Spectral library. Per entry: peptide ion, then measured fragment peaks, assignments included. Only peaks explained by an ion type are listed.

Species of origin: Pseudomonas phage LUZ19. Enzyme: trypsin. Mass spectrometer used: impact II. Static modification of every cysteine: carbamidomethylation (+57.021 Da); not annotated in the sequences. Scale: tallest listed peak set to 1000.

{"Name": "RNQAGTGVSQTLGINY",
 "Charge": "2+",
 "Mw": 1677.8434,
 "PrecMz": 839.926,
 "mz": [279.094, 296.121, 299.132, 317.143, 371.211, 392.699, 399.211, 436.223, 442.252, 448.217, 470.245, 491.246, 500.253, 527.263, 541.768, 550.774, 598.304, 626.824, 628.313, 635.827, 685.335, 756.410, 784.404, 843.440, 871.439, 971.501, 999.499, 1082.528, 1100.541, 1185.636, 1213.635, 1242.651, 1270.647, 1355.737, 1383.741],
 "intensity": [639, 773, 281, 185, 100, 161, 238, 146, 135, 146, 268, 167, 154, 180, 561, 573, 87, 113, 185, 172, 399, 517, 1000, 145, 350, 253, 441, 311, 371, 393, 336, 89, 566, 353, 169],
 "ann": ["y2-NH3", "y2", "SQT-H2O internal", "SQT internal", "a3", "b8^2+", "b3", "b9^2+", "a4", "y4-H2O", "b4", "b10-H2O^2+", "b10^2+", "b5", "b11-H2O^2+", "b11^2+", "b12-H2O^2+", "b13-H2O^2+", "b6", "b13^2+", "b7", "a8", "b8", "a9", "b9", "a10", "b10", "b11-H2O", "b11", "a12", "b12", "a13", "b13", "a14", "b14"]}
Match probability: 99%

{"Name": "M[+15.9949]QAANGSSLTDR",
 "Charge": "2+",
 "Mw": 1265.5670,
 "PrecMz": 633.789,
 "mz": [259.071, 276.097, 347.136, 354.175, 391.190, 418.174, 591.308, 601.792, 678.340, 735.362, 832.380, 849.404, 903.419, 920.440, 974.456, 991.477],
 "intensity": [136, 682, 674, 96, 164, 124, 265, 174, 178, 562, 119, 782, 90, 1000, 89, 967],
 "ann": ["b2-NH3", "b2", "b3", "b4-CH4SO", "y3", "b4", "y5", "parent-CH4SO^2+", "y6", "y7", "y8-NH3", "y8", "y9-NH3", "y9", "y10-NH3", "y10"]}
Match probability: 99%

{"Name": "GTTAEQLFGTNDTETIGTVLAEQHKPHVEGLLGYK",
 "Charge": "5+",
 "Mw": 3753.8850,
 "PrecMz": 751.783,
 "mz": [313.149, 329.143, 331.158, 332.143, 367.195, 430.192, 442.193, 442.228, 460.202, 480.279, 556.808, 569.305, 588.260, 607.000, 620.855, 640.022, 650.384, 673.705, 683.332, 689.383, 692.712, 730.407, 744.902, 753.414, 764.090, 807.103, 817.936, 830.401, 840.788, 853.454, 878.494, 879.132, 909.996, 959.530, 1010.054, 1018.855, 1029.558, 1038.565, 1095.107, 1112.609, 1145.632, 1210.150, 1260.678],
 "intensity": [95, 102, 61, 56, 80, 120, 103, 64, 73, 57, 93, 66, 141, 169, 86, 111, 64, 131, 167, 103, 711, 310, 97, 96, 330, 181, 193, 82, 158, 549, 68, 82, 587, 213, 170, 54, 92, 1000, 235, 311, 208, 66, 54],
 "ann": ["b4-H2O", "AEQ internal", "b4", "TET internal", "y3", "TAEQ internal", "b5-H2O", "AEQL internal", "b5", "y4", "y10^2+", "y15^3+", "b6", "y16^3+", "y11^2+", "y17^3+", "y6", "y18^3+", "b7-H2O", "y12^2+", "y19^3+", "y20^3+", "y13-NH3^2+", "y13^2+", "y21^3+", "y22^3+", "y14^2+", "b8-H2O", "y23^3+", "y15^2+", "y8", "y24^3+", "y16^2+", "y17^2+", "y18^2+", "y28^3+", "y19-H2O^2+", "y19^2+", "y20^2+", "y10", "y21^2+", "y22^2+", "y23^2+"]}
Match probability: 99%

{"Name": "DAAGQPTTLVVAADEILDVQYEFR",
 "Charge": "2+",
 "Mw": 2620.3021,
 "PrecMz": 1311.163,
 "mz": [186.085, 187.070, 258.104, 300.152, 314.208, 315.129, 322.184, 413.237, 415.192, 429.195, 443.186, 451.228, 512.307, 540.241, 611.376, 614.291, 724.319, 742.343, 837.404, 841.425, 855.419, 954.490, 956.439, 1053.558, 1069.539, 1090.057, 1182.604, 1426.677, 1497.732, 1568.776, 1667.839, 1766.912, 1879.966],
 "intensity": [199, 335, 617, 186, 166, 317, 133, 778, 235, 134, 879, 212, 1000, 177, 582, 411, 438, 555, 394, 181, 630, 433, 404, 339, 490, 156, 290, 368, 577, 699, 886, 496, 187],
 "ann": ["GQ internal", "b2", "b3", "PTT internal", "TLV internal", "b4", "y2", "PTTL internal", "a5", "ADEI internal", "b5", "y3", "PTTLV internal", "b6", "PTTLVV internal", "y4", "b8-H2O", "b8", "b9-H2O", "y6", "b9", "b10", "y7", "b11", "y8", "y19^2+", "y9", "y11", "y12", "y13", "y14", "y15", "b19"]}
Match probability: 99%